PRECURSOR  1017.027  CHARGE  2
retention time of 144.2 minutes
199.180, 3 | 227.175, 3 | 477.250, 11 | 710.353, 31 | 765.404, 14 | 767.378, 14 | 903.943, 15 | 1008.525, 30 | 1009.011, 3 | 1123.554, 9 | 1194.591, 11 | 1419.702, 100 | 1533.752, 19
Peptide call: LLTTANPQADKDMQLFAR [very likely, 90%]
Mods: none
Molecular formula: C88H145N25O28S
Explained intensity: 95%
Cleavages seen: 7 of 17
Source protein: Biotin synthase (bioB, Q88QX2)
Taxon: Pseudomonas putida
Measured neutral mass: 2032.039 Da
Order not fixed by the main ion series: T3-A5, P7-Q8, K11-D12, M13-R18
Annotated peaks:
199.180 → a2
227.175 → b2
710.353 → y12^2+
765.404 → y6
767.378 → y13^2+
903.943 → y16^2+
1008.525 → y8
1123.554 → y9
1194.591 → y10
1419.702 → y12
1533.752 → y13

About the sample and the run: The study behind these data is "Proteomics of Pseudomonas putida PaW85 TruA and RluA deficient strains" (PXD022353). Origin (species): Pseudomonas putida KT2440. Enzyme used for proteolysis: trypsin. Spectra were acquired on LTQ Orbitrap XL.